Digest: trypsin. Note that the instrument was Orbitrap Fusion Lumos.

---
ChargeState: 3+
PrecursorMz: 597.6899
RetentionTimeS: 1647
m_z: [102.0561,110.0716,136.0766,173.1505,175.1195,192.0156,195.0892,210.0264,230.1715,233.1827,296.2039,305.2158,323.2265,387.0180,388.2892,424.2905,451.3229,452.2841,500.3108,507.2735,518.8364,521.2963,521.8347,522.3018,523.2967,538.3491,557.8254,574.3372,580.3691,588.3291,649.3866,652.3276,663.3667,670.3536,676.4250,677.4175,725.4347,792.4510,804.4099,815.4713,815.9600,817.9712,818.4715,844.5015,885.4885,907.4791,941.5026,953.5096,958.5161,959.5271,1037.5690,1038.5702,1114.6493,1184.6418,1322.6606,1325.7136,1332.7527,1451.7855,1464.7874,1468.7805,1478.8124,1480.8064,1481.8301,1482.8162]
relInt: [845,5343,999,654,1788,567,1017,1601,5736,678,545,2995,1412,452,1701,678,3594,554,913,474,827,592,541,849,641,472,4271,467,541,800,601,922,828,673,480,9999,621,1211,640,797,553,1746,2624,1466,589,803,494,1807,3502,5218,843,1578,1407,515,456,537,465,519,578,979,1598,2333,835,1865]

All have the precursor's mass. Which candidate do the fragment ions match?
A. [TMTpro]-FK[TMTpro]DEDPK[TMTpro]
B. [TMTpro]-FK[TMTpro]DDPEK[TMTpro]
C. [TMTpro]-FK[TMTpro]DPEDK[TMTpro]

B, peptide [TMTpro]-FK[TMTpro]DDPEK[TMTpro].

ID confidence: 0.99
What each peak is: 677.4175 (y3), 557.8254 (b4(2+)), 451.3229 (y1), 305.2158 (cleaved tag), 1114.6493 (b4), 792.4510 (y4), 500.3108 (b3(2+)), 102.0561 (imm(E)), 663.3667 (K[TMTpro]DD internal), 907.4791 (y5), 424.2905 (a1), 452.2841 (b1), 580.3691 (y2)